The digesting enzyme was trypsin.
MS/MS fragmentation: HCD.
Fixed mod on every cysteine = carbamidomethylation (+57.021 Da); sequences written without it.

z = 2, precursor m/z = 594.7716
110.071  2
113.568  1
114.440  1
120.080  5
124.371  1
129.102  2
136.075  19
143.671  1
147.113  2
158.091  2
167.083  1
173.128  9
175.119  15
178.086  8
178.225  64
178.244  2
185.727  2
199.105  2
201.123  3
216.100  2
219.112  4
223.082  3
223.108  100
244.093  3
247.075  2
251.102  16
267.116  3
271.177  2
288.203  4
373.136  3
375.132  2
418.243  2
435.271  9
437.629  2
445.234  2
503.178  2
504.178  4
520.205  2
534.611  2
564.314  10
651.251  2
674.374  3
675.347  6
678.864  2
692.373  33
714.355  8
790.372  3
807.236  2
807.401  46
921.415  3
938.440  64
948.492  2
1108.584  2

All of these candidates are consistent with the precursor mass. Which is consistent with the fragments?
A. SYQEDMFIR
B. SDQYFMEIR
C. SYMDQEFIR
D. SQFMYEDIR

Candidate C. Totals of matched b and y ions: 5 for A, 2 for B, 8 for C and 3 for D.

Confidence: 99%
Ion assignments: imm. F 120.080, imm. Y 136.075, y1-NH3 158.091, y1 175.119, internal-DQ-CO 216.100, a2 223.108, internal-DQ 244.093, internal-MD 247.075, b2 251.102, y2-NH3 271.177, y2 288.203, internal-DQE 373.136, internal-MDQ 375.132, y3-NH3 418.243, y3 435.271, internal-MDQE 504.178, internal-DQEF 520.205, y4 564.314, y5-NH3 675.347, y5 692.373, y6-NH3 790.372, y6 807.401, y7-NH3 921.415, y7 938.440